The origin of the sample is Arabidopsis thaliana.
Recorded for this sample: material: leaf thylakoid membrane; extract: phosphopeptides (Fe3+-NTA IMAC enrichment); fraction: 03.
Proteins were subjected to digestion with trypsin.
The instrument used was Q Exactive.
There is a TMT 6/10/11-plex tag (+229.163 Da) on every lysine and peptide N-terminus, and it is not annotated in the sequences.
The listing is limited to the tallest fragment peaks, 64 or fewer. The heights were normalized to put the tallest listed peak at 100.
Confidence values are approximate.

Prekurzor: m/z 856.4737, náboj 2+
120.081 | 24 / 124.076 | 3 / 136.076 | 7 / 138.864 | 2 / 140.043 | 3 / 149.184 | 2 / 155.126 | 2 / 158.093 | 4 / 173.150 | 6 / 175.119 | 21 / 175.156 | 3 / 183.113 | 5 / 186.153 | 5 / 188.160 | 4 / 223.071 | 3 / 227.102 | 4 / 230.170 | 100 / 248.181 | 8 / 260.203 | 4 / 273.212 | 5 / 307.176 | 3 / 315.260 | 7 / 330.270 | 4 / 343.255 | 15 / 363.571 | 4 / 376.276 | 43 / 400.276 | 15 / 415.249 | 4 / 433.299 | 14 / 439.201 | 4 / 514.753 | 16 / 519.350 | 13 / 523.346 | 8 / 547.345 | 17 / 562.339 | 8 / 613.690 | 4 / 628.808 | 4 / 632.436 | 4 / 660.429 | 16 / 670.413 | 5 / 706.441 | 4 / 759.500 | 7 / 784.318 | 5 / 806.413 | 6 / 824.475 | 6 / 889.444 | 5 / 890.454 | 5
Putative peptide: LGFIVM(ox)EDEGK, probability 99%
PTMs: oxidation on M6; Molecular formula: C71[13C]8H128N14[15N]2O23S; Calculated mass: 1710.9268 Da; Mass error: +3.5 ppm; Backbone bonds with an ion: 9 of 10; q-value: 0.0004; Observed mass: 1710.933 Da
Identified fragments: y(1) = 376.28, y(2) = 433.30, y(3) = 562.34, y(5) = 806.41, b(1) = 343.26, b(2) = 400.28, b(3) = 547.35, b(4) = 660.43, b(5) = 759.50, y(6)-CH4SO = 889.44, a(1) = 315.26, a(3) = 519.35, a(4) = 632.44, parent-CH4SO^2 = 824.48, immonium F = 120.08, intact tag = 230.17, y(6)-CH4SO+i = 890.45